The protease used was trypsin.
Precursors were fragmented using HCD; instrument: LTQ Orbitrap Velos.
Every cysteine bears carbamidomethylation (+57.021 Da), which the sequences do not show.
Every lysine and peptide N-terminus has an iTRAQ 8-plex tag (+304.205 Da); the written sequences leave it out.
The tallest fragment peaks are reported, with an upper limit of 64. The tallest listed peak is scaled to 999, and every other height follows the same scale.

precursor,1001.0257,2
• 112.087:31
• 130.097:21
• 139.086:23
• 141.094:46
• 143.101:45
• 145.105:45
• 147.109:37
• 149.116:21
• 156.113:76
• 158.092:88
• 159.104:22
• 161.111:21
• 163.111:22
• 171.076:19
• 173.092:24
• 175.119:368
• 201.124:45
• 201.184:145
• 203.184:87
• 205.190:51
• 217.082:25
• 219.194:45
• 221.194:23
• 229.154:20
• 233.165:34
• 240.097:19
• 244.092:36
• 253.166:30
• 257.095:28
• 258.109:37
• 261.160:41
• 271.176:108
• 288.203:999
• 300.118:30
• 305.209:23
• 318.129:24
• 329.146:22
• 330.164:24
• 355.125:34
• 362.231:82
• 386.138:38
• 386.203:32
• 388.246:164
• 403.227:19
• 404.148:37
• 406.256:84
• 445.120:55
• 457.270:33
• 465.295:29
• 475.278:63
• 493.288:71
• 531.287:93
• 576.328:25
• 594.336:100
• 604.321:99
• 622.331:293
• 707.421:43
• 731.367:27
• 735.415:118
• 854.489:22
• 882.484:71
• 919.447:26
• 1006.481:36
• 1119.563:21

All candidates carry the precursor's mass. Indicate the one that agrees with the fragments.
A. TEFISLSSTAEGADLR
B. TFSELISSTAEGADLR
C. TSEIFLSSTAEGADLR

Answer: C
A count of matched b and y ions gives 10 for A, 10 for B and 13 for C.

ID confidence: very high
Ions assigned:
ion	m/z
imm. R-NH3	112.087
y1-NH3	158.092
int. TA	173.092
y1	175.119
int. LS	201.124
int. SE	217.082
int. IF-CO	233.165
int. AEG-H2O	240.097
int. GAD	244.092
int. AEG	258.109
int. IF	261.160
y2-NH3	271.176
y2	288.203
cleaved tag	305.209
int. AEGA	329.146
int. SEI	330.164
y3-NH3	386.203
y3	403.227
b1	406.256
a2	465.295
b2-H2O	475.278
b2	493.288
y5	531.287
a3	594.336
b3-H2O	604.321
b3	622.331
a4	707.421
y7	731.367
b4	735.415
a5	854.489
b5	882.484
y9	919.447
y10	1006.481
y11	1119.563